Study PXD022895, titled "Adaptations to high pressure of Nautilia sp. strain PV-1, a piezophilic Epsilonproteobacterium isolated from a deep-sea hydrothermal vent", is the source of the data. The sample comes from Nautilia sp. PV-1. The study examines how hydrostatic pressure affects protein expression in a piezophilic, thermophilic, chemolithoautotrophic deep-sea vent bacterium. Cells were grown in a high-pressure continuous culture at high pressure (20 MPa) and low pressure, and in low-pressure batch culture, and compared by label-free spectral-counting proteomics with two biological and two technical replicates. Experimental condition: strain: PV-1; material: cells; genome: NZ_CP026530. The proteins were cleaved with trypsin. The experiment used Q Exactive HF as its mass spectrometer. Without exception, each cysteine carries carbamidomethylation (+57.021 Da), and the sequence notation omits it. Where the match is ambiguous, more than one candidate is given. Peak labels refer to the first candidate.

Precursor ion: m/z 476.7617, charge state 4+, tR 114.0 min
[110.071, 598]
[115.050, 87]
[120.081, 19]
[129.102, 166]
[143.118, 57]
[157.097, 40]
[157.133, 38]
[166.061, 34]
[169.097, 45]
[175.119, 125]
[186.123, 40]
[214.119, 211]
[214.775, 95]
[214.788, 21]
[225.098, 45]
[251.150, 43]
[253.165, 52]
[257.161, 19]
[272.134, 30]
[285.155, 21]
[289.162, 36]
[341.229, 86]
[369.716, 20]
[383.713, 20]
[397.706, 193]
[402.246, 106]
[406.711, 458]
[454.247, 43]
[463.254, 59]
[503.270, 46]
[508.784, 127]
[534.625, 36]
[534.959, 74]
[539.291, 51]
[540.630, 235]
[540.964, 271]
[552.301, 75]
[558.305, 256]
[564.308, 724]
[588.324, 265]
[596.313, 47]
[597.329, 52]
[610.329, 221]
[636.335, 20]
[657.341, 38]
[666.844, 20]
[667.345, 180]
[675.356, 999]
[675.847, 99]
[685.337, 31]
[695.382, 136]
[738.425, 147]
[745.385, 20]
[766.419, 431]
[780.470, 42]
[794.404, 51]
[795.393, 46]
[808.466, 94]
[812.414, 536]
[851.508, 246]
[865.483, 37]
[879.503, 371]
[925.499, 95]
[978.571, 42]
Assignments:
175.12 y1 +R
289.16 y2 +N
402.25 y3 +L
588.32 y4 +W
675.36 y5 +S
812.41 y6 +H
406.71 y6^2
925.50 y7 +I
463.25 y7^2
675.85 y12^2
540.63 y14^3 +LR
564.31 y15^3 +A
597.33 y16^3 +V
115.05 b2 +GG
214.12 b3 +V
285.16 b4 +A
539.29 b16^3
272.13 y2-17
657.34 y5-18
794.40 y6-18
795.39 y6-17
397.71 y6-18^2
454.25 y7-18^2
666.84 y12-18^2
745.39 y13-17^2
186.12 a3
257.16 a4
129.10 internal-GV-28
157.10 internal-GV
225.10 internal-HS
251.15 internal-IH
341.23 internal-ALR
110.07 immonium H
540.96 y14^3 isotope
Suggested sequence: GGVALRPGDGVIHSWLNR
Posterior probability: 0.99
PTMs: none | Formula: C84H134N28O23 | Error: +0.0 ppm | Share of listed intensity explained: 66% | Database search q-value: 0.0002 | Residues the ladder does not order: L5-R6, P7-V11